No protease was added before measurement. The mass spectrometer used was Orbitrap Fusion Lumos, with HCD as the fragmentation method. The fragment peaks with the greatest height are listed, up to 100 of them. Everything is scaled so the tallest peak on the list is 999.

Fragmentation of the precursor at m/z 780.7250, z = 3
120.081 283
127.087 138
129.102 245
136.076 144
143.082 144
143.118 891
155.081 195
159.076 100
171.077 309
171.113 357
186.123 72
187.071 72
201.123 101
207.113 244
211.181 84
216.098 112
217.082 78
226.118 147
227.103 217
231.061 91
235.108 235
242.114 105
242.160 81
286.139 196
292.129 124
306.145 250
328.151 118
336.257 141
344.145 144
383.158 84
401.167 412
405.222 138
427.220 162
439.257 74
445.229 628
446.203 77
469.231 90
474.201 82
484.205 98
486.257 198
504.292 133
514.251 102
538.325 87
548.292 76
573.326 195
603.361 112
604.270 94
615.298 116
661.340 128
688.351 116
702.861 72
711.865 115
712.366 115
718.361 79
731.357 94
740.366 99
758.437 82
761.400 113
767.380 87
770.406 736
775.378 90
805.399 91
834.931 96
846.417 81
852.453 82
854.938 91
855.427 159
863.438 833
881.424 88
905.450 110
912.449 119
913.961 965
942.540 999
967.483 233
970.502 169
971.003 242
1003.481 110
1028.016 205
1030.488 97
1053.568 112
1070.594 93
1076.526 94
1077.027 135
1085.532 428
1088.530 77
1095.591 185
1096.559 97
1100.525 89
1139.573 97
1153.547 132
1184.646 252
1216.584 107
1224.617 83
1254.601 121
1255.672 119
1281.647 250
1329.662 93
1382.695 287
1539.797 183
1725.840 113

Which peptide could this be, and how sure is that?
GIDDLTGEPLIQREDDKPETV
Estimated confidence: 99%

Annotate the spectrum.
a(2) 143.12
internal TG 159.08
b(2) 171.11
internal GE 187.07
y(2)-H2O 201.12
internal EP 227.10
internal DD 231.06
b(3) 286.14
internal PET 328.15
internal IDD 344.15
b(4)-H2O 383.16
b(4) 401.17
y(4)-H2O 427.22
y(4) 445.23
a(5) 486.26
b(5) 514.25
y(5) 573.33
b(6) 615.30
y(6) 688.35
y(13)-H2O++ 761.40
y(13)++ 770.41
y(14)++ 834.93
y(15)++ 863.44
y(16)-NH3++ 905.45
y(16)++ 913.96
y(17)++ 970.50
y(17)++ isotope 971.00
y(18)++ 1028.02
y(19)-H2O++ 1076.53
y(19)-NH3++ 1077.03
y(19)++ 1085.53
y(9) 1088.53
y(10) 1216.58
y(11) 1329.66
y(13) 1539.80

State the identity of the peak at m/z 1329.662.
For m/z 1329.662, the assignment is y(11): the last 11 residues (IQREDDKPETV), charge 1+.

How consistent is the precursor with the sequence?
Computed m/z 780.7237, giving +1.7 ppm error.